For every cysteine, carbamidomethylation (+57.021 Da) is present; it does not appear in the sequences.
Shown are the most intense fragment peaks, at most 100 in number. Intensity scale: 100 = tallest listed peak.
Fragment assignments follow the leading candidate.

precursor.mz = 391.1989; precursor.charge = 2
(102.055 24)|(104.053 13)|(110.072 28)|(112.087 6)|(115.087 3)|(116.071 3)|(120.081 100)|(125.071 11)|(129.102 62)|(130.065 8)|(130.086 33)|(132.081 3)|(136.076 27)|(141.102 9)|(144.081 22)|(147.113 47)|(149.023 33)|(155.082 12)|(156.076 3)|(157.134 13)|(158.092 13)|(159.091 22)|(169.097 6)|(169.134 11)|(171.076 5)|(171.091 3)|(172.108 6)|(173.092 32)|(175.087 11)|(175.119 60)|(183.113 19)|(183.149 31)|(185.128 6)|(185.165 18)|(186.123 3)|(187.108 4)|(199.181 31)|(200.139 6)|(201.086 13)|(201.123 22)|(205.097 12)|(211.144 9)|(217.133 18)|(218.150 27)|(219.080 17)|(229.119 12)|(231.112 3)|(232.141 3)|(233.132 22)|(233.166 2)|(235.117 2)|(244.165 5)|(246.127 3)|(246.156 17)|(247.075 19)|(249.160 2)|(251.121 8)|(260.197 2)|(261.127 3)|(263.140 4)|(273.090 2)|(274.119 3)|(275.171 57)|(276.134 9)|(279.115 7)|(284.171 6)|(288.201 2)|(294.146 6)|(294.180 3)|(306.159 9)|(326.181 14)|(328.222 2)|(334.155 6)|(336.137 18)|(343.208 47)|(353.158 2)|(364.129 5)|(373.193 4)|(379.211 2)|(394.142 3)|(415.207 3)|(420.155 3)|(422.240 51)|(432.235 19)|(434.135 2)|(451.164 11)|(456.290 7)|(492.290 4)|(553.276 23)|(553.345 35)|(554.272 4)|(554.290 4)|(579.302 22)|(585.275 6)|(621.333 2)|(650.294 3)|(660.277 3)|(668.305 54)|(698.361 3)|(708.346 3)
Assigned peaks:
147.11	y1 +K
218.15	y2 +A
275.17	y3 +G
422.24	y4 +F
553.28	y5 +M
668.31	y6 +D
229.12	b2 +ID
129.10	y1-H2O
130.09	y1-NH3
200.14	y2-H2O
650.29	y6-H2O
201.12	a2
276.13	internal-FGA
336.14	internal-MFG
394.14	internal-DMF
451.16	internal-DMFG
104.05	immonium M
120.08	immonium F
Proposed sequence: IDMFGAK, 0.99
Modifications: none
Calculated mass: 780.3840 Da
Error: -1.0 ppm
Share of listed intensity explained: 38%
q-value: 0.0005
Protein's organism: Neurospora crassa
Precursor neutral mass: 780.383 Da
Stretches of unproven order: none

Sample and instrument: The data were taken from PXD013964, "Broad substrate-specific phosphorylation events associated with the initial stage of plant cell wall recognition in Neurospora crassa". organism=Neurospora crassa. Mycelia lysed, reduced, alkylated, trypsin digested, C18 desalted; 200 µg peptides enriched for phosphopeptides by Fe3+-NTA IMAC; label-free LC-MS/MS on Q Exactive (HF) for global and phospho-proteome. Sample conditions: strain: FGSC 2489; genotype: wild type; medium: Vogel's salts, pre-grown on 2% sucrose; treatment: glucomannodextrins; dose: 2 mM; time: 2 minute. Enzymatic digestion was performed using trypsin.